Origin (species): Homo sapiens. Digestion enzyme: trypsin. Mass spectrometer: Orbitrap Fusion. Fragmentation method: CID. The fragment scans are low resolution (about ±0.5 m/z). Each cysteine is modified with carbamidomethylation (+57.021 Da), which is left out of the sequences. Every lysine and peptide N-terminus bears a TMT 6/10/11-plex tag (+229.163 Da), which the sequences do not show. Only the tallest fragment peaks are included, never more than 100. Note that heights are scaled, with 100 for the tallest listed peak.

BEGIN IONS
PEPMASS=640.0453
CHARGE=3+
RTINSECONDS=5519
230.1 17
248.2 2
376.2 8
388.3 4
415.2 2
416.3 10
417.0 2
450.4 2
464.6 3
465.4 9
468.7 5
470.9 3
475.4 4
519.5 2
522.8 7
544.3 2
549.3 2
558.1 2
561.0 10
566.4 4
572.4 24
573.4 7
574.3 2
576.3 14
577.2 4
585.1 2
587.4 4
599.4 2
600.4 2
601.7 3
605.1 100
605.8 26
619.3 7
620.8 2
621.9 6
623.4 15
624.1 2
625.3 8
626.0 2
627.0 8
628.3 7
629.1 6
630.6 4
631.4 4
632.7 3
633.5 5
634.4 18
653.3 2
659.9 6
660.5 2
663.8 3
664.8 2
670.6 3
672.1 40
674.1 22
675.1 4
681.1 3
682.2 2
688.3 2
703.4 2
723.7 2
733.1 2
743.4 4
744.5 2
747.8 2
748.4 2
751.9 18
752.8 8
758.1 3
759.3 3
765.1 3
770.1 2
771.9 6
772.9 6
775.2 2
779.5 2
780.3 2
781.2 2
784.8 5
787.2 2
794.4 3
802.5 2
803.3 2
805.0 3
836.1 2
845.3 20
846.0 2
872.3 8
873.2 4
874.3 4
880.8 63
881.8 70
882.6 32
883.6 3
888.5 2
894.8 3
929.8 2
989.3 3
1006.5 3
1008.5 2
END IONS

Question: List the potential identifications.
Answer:
  WCPTTNKPVK, 99%

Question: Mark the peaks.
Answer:
- y1, 376.2
- b1, 416.3
- y4 2+, 465.4
- y2, 475.4
- y3, 572.4
- y3 M+1, 573.4
- b2, 576.3
- b2 M+1, 577.2
- y7 2+, 623.4
- p-H2O 3+, 634.4
- y8 2+, 672.1
- b7 2+, 674.1
- y9 2+, 751.9
- y4, 929.8

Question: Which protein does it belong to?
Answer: HMG box transcription factor BBX (BBX, Q8WY36), residues 149 to 158.

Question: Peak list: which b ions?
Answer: b1, b2 and b7.

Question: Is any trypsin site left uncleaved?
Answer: None present.